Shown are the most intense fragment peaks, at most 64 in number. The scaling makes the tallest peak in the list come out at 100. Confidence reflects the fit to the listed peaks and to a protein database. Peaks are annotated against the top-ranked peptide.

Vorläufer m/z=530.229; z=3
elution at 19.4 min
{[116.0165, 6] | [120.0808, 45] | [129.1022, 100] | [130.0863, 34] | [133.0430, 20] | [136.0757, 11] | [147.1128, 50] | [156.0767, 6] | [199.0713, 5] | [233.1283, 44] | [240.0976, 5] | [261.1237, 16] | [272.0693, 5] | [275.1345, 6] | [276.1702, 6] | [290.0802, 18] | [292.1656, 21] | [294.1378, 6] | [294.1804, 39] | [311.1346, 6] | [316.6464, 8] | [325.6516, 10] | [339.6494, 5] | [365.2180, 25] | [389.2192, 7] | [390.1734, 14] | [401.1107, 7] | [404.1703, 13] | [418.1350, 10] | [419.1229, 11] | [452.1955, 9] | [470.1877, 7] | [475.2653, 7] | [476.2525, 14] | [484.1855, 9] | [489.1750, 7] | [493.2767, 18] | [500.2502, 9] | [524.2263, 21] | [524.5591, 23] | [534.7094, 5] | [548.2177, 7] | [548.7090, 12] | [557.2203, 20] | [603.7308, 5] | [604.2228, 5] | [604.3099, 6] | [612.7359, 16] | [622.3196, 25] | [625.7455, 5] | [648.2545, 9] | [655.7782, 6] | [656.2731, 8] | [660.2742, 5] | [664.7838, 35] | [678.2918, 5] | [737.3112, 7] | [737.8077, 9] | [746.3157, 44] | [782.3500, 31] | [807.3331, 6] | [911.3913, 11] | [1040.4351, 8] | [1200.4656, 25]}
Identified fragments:
* 147.1128 = y1
* 294.1804 = y2
* 365.2180 = y3
* 493.2767 = y4
* 622.3196 = y5
* 782.3500 = y6
* 911.3913 = y7
* 1040.4351 = y8
* 1200.4656 = y9
* 664.7838 = y10++
* 746.3157 = y11++
* 261.1237 = b2
* 389.2192 = b3
* 678.2918 = b5
* 339.6494 = b5++
* 807.3331 = b6
* 404.1703 = b6++
* 484.1855 = b7++
* 548.7090 = b8++
* 612.7359 = b9++
* 648.2545 = b10++
* 129.1022 = y1-H2O
* 130.0863 = y1-NH3
* 276.1702 = y2-H2O
* 475.2653 = y4-H2O
* 476.2525 = y4-NH3
* 604.3099 = y5-H2O
* 655.7782 = y10-H2O++
* 656.2731 = y10-NH3++
* 737.3112 = y11-H2O++
* 737.8077 = y11-NH3++
* 660.2742 = b5-H2O
* 603.7308 = b9-H2O++
* 604.2228 = b9-NH3++
* 233.1283 = a2
* 524.2263 = precursor-H2O+++
* 524.5591 = precursor-NH3+++
* 272.0693 = internal C(+57.02)E-H2O
* 290.0802 = internal C(+57.02)E
* 292.1656 = internal YK
* 401.1107 = internal C(+57.02)EE-H2O
* 419.1229 = internal C(+57.02)EE
* 452.1955 = internal YKC(+57.02)
* 489.1750 = internal C(+57.02)EQA
* 120.0808 = imm(F)
* 133.0430 = imm(C(cam))
* 136.0757 = imm(Y)
Proposed sequence: PYKC(+57.02)EEC(+57.02)EQAFK (0.99)
Modifications: carbamidomethylation on C4 and carbamidomethylation on C7
Bond coverage: 11 of 11

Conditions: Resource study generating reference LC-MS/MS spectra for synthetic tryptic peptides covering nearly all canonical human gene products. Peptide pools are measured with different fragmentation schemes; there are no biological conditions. Conditions of this sample: run type: standard. The method of fragmentation was HCD. Source: synthetic peptides.